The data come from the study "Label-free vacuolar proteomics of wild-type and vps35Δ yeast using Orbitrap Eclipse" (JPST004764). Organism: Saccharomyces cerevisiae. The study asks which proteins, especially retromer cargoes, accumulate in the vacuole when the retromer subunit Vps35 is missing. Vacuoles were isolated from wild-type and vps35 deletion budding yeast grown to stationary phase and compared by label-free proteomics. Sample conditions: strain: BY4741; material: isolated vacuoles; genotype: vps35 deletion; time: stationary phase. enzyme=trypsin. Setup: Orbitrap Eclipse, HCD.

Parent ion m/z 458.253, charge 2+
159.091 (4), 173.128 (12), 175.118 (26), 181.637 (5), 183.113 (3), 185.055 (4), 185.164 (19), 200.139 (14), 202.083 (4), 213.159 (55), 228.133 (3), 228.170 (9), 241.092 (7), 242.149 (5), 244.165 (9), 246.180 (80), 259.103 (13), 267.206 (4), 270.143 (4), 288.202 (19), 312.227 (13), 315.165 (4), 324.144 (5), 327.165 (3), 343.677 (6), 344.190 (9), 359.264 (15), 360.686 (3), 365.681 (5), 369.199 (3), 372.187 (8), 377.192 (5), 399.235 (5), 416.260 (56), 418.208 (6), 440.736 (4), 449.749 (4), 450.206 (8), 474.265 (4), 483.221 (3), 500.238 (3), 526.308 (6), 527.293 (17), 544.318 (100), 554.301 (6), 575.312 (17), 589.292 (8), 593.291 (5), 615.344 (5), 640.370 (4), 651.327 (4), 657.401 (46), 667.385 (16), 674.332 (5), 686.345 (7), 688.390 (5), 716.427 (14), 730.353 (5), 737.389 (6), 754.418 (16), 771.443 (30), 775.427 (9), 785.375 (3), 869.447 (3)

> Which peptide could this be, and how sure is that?
GSNLQQIR, confident

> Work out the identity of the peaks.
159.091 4 ?
173.128 12 ?
175.118 26 y1
181.637 5 ?
183.113 3 ?
185.055 4 ?
185.164 19 ?
200.139 14 int(NL-CO)
202.083 4 int(SN)
213.159 55 ?
228.133 3 int(NL)
228.170 9 ?
241.092 7 b3-H2O
242.149 5 int(LQ)
244.165 9 ?
246.180 80 ?
259.103 13 b3
267.206 4 ?
270.143 4 ?
288.202 19 y2
312.227 13 ?
315.165 4 int(SNL)
324.144 5 ?
327.165 3 ?
343.677 6 ?
344.190 9 a4
359.264 15 ?
360.686 3 ?
365.681 5 ?
369.199 3 ?
372.187 8 b4
377.192 5 ?
399.235 5 y3-NH3
416.260 56 y3
418.208 6 ?
440.736 4 ?
449.749 4 ?
450.206 8 ?
474.265 4 ?
483.221 3 b5-NH3
500.238 3 ?
526.308 6 y4-H2O
527.293 17 y4-NH3
544.318 100 y4
554.301 6 ?
575.312 17 ?
589.292 8 ?
593.291 5 ?
615.344 5 ?
640.370 4 y5-NH3
651.327 4 ?
657.401 46 y5
667.385 16 ?
674.332 5 ?
686.345 7 ?
688.390 5 ?
716.427 14 ?
730.353 5 ?
737.389 6 ?
754.418 16 y6-NH3
771.443 30 y6
775.427 9 ?
785.375 3 ?
869.447 3 ?

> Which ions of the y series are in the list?
y1, y2, y3, y4, y5 and y6.

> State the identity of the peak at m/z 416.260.
What appears at m/z 416.260 is y3, namely the last 3 residues (QIR), charge 1+.

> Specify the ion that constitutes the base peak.
At m/z 544.318: y4, corresponding to the last 4 residues (QQIR), charge 1+.

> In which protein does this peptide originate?
Protein SCP160 (SCP160, P06105), residues 654 to 661.